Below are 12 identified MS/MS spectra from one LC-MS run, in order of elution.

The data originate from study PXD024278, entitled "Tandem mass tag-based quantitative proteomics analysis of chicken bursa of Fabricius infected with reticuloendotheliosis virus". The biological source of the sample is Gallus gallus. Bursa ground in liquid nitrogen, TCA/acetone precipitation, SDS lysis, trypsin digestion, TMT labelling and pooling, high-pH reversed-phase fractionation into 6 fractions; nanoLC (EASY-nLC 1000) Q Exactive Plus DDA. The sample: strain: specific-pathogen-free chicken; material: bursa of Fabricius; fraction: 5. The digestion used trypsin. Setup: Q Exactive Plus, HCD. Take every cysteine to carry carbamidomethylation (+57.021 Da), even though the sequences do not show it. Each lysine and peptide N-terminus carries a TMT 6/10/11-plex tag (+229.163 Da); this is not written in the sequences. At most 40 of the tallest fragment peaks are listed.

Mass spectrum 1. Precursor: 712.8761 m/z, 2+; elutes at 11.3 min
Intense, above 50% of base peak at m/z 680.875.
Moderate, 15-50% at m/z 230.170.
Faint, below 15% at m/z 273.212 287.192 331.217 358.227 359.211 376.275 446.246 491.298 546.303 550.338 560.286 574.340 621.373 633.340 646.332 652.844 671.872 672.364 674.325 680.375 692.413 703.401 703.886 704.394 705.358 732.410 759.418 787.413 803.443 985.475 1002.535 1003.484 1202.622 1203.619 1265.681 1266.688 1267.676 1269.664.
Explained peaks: tag ion at 230.170, a1 at 331.217, b1 at 359.211, y1 at 376.275, b2 at 446.246, y2 at 491.298, b3 at 560.286, y3-CH4SO at 574.340, a4 at 646.332, b4 at 674.325, precursor-CH4SO^2+ at 680.875, a5 at 759.418, b5 at 787.413, b7-CH4SO at 985.475, y7-CH4SO at 1002.535
First choice: ESNNIM[Oxidation]DK
Assignment confidence: 90%
Close rivals: -
Explained intensity: 68%; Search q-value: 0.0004; Neutral mass: 1423.738 Da

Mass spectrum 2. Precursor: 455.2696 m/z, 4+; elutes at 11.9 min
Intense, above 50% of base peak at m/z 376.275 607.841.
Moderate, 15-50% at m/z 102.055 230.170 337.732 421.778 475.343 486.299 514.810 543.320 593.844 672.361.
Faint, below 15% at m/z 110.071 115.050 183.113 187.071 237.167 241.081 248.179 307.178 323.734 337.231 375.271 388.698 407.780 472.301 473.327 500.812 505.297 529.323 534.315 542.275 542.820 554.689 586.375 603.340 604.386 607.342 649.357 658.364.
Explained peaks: Imm-E at 102.055, GG internal at 115.050, EG internal at 187.071, tag ion at 230.170, b2^2+ at 337.732, y1 at 376.275, b4^2+ at 421.778, y2 at 475.343, b5^2+ at 486.299, b6^2+ at 514.810, b7-H2O^2+ at 534.315, b7^2+ at 543.320, y3-H2O at 586.375, y3 at 604.386, b8^2+ at 607.841, b9^2+ at 672.361
First choice: SKPAEGGEEVK
Assignment confidence: 99%
Close rivals: -
Explained intensity: 72%; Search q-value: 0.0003; Neutral mass: 1817.049 Da

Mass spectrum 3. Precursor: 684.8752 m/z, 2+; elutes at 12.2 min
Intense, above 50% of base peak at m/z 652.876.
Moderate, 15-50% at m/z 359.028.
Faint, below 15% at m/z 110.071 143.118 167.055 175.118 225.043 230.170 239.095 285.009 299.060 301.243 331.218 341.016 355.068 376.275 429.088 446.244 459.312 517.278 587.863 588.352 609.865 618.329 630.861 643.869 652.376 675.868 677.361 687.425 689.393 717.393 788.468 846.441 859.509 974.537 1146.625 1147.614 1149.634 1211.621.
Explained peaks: tag ion at 230.170, b1 at 331.218, y1 at 376.275, b2 at 446.244, y2-CH4SO at 459.312, b3 at 517.278, y3-CH4SO at 588.352, b4 at 618.329, precursor-CH4SO^2+ at 652.876, precursor-H2O^2+ at 675.868, y4-CH4SO at 687.425, b5 at 717.393, y5-CH4SO at 788.468, b6 at 846.441, y6-CH4SO at 859.509, y7-CH4SO at 974.537
First choice: TDATVEM[Oxidation]K
Assignment confidence: 90%
Close rivals: -
Explained intensity: 63%; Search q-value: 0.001; Neutral mass: 1367.736 Da

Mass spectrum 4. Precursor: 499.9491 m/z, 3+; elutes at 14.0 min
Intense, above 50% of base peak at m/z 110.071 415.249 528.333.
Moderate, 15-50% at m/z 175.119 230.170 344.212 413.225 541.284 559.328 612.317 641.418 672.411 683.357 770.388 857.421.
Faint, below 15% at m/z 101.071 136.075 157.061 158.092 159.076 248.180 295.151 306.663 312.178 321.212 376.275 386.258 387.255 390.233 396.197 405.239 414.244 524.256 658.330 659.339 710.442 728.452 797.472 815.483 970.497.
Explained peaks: Imm-Q at 101.071, Imm-H at 110.071, y1-NH3 at 158.092, SA internal at 159.076, y1 at 175.119, tag ion at 230.170, y2-NH3 at 295.151, y5^2+ at 306.663, y2 at 312.178, b1 at 344.212, a2 at 387.255, y3-NH3 at 396.197, y3 at 413.225, b2 at 415.249, y4-NH3 at 524.256, b3 at 528.333, y4 at 541.284, y5 at 612.317, b4 at 641.418, y6 at 683.357, b5-H2O at 710.442, b5 at 728.452, y7 at 770.388, b6-H2O at 797.472, b6 at 815.483, y8 at 857.421, y9 at 970.497
First choice: NALLSSAAQTHR
Assignment confidence: 99%
Close rivals: -
Explained intensity: 84%; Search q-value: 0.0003; Neutral mass: 1496.825 Da

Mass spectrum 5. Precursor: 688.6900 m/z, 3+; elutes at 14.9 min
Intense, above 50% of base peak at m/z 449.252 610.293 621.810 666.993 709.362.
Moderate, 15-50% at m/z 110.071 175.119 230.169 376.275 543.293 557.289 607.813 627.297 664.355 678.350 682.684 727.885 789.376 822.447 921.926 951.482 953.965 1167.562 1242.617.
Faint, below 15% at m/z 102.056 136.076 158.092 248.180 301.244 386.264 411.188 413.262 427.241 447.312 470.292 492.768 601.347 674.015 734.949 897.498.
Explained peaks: Imm-E at 102.056, Imm-Y at 136.076, y1-NH3 at 158.092, y1 at 175.119, tag ion at 230.169, PPTD internal at 411.188, b6^2+ at 449.252, b2-NH3 at 470.292, b7^2+ at 492.768, b8^2+ at 557.289, y5 at 610.293, b9^2+ at 621.810, b10^2+ at 678.350, precursor-H2O^3+ at 682.684, y6 at 709.362, b11^2+ at 727.885, y14^2+ at 789.376, y7 at 822.447, b6 at 897.498, y8 at 951.482, y10 at 1167.562, b9 at 1242.617
First choice: RTPPTDSEELVGTNYR
Assignment confidence: 99%
Close rivals: -
Explained intensity: 70%; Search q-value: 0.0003; Neutral mass: 2063.048 Da

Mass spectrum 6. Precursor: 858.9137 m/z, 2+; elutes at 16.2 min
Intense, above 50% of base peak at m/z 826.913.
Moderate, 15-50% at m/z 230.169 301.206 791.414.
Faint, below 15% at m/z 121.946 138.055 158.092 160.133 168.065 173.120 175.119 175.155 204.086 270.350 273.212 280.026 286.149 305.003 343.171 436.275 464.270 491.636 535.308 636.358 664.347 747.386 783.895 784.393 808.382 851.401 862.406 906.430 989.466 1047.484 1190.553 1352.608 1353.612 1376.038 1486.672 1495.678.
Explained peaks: y1-NH3 at 158.092, y1 at 175.119, tag ion at 230.169, a1 at 273.212, b1 at 301.206, y3-NH3 at 343.171, a2 at 436.275, b2 at 464.270, b3 at 535.308, a4 at 636.358, b4 at 664.347, b5-CH4SO at 747.386, y7 at 791.414, precursor-CH4SO^2+ at 826.913, b6-CH4SO at 862.406, y8 at 906.430
First choice: AYAEM[Oxidation]DGQVFQGR
Assignment confidence: 99%
Close rivals: -
Explained intensity: 73%; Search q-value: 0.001; Neutral mass: 1715.813 Da

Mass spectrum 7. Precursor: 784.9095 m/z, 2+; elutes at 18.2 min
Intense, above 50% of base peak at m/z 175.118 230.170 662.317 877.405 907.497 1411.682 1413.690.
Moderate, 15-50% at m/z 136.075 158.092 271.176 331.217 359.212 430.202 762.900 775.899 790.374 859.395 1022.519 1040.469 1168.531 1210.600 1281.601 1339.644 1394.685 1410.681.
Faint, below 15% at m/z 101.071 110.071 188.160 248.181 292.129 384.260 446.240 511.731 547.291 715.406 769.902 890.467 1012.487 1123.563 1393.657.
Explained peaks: Imm-Q at 101.071, Imm-Y at 136.075, y1-NH3 at 158.092, y1 at 175.118, tag ion at 230.170, y2-NH3 at 271.176, YQ internal at 292.129, a1 at 331.217, b1 at 359.212, y3-NH3 at 384.260, b2 at 446.240, b3 at 547.291, b4 at 662.317, precursor-H2O^2+ at 775.899, b5 at 790.374, b6-H2O at 859.395, b6 at 877.405, y7-NH3 at 890.467, y7 at 907.497, y8 at 1022.519, b7 at 1040.469, y9 at 1123.563, b8 at 1168.531, y10 at 1210.600, b9 at 1281.601, b10 at 1394.685
First choice: ESTDQSYQLLR
Assignment confidence: 99%
Close rivals: -
Explained intensity: 73%; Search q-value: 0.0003; Neutral mass: 1567.804 Da

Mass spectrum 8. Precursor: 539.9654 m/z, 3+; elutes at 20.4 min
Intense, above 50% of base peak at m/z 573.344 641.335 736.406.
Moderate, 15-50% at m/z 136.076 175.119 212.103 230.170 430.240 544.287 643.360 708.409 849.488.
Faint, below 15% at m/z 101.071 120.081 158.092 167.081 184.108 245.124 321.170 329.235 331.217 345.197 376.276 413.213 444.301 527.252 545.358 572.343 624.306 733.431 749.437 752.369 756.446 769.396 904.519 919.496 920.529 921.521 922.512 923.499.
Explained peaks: Imm-Q at 101.071, Imm-Y at 136.076, y1-NH3 at 158.092, y1 at 175.119, PN-CO internal at 184.108, PN internal at 212.103, tag ion at 230.170, y2-NH3 at 245.124, y6^2+ at 321.170, b1 at 331.217, y4-NH3 at 413.213, y4 at 430.240, b2 at 444.301, y5-NH3 at 527.252, y5 at 544.287, b3 at 573.344, y6-NH3 at 624.306, y6 at 641.335, a4 at 708.409, b4 at 736.406, y7-NH3 at 752.369, y7 at 769.396, b5 at 849.488
First choice: TIEYLQPNPASR
Assignment confidence: 99%
Close rivals: -
Explained intensity: 80%; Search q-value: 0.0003; Neutral mass: 1616.874 Da

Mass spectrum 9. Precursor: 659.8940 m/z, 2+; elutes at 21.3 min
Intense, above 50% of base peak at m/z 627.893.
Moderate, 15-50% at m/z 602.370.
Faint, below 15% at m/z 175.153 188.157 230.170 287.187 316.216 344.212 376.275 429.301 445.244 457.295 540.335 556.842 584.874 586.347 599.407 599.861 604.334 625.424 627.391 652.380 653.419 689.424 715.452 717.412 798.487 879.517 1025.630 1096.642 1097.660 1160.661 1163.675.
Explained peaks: tag ion at 230.170, b1 at 287.187, a2 at 316.216, b2 at 344.212, y1 at 376.275, a3 at 429.301, b3 at 457.295, b4-CH4SO at 540.335, y3 at 602.370, b4 at 604.334, precursor-CH4SO^2+ at 627.893, b5-CH4SO at 653.419, a5 at 689.424, y4 at 715.452, b5 at 717.412, y5-CH4SO at 798.487
First choice: GGIM[Oxidation]IPEK
Assignment confidence: 99%
Close rivals: -
Explained intensity: 82%; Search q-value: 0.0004; Neutral mass: 1317.773 Da

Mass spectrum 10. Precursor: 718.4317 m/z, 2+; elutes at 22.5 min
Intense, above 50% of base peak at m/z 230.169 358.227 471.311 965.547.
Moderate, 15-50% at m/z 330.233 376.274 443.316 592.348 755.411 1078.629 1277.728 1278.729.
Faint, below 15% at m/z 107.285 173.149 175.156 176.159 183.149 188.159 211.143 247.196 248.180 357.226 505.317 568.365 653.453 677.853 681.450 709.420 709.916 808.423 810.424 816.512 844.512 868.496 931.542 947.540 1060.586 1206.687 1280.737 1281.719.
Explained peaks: LP-CO internal at 183.149, LP internal at 211.143, tag ion at 230.169, a1 at 330.233, b1 at 358.227, y1 at 376.274, a2 at 443.316, b2 at 471.311, y2 at 505.317, b3 at 568.365, y3 at 592.348, a4 at 653.453, b4 at 681.450, precursor-H2O^2+ at 709.420, precursor-NH3^2+ at 709.916, y4 at 755.411, a5 at 816.512, b5 at 844.512, y5 at 868.496, b6 at 931.542, y6-H2O at 947.540, y6 at 965.547, b7 at 1060.586, y7 at 1078.629
First choice: QLPIYSEK
Assignment confidence: 99%
Close rivals: -
Explained intensity: 82%; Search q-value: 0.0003; Neutral mass: 1434.849 Da

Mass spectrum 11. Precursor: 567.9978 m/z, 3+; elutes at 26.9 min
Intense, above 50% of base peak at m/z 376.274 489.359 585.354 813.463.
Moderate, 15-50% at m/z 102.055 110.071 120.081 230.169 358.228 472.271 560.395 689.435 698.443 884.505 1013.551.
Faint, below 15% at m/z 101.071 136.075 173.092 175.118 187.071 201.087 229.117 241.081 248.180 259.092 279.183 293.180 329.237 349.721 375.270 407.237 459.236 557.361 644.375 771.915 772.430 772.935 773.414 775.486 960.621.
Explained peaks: Imm-Q at 101.071, Imm-E at 102.055, AE-CO internal at 173.092, DA internal at 187.071, AE internal at 201.087, LD internal at 229.117, tag ion at 230.169, EE-H2O internal at 241.081, EE internal at 259.092, b1 at 358.228, y1 at 376.274, b2 at 472.271, y2 at 489.359, a3 at 557.361, y3 at 560.395, b3 at 585.354, y4 at 689.435, b4 at 698.443, b5 at 813.463, b6 at 884.505, b7 at 1013.551
First choice: QNLLDAEEALK
Assignment confidence: 99%
Close rivals: -
Explained intensity: 75%; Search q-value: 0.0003; Neutral mass: 1700.972 Da

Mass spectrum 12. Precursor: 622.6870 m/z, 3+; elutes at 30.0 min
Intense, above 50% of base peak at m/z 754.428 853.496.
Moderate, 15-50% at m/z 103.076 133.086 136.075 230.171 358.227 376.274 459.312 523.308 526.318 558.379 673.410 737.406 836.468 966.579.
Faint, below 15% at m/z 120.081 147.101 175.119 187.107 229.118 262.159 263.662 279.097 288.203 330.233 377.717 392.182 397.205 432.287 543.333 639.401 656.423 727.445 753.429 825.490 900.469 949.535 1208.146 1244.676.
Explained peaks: Imm-Y at 136.075, LD internal at 229.118, tag ion at 230.171, y2^2+ at 262.159, YD internal at 279.097, a1 at 330.233, b1 at 358.227, y1 at 376.274, LYD internal at 392.182, PALD internal at 397.205, y2-CH4SO at 459.312, y2 at 523.308, b3 at 526.318, y3-CH4SO at 558.379, b4 at 639.401, y4-CH4SO at 673.410, y4 at 737.406, b5 at 754.428, b6-NH3 at 836.468, b6 at 853.496, y5 at 900.469, b7 at 966.579, b9 at 1244.676
First choice: QPALDVLYDVM[Oxidation]K
Assignment confidence: 99%
Close rivals: -
Explained intensity: 78%; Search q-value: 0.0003; Neutral mass: 1865.039 Da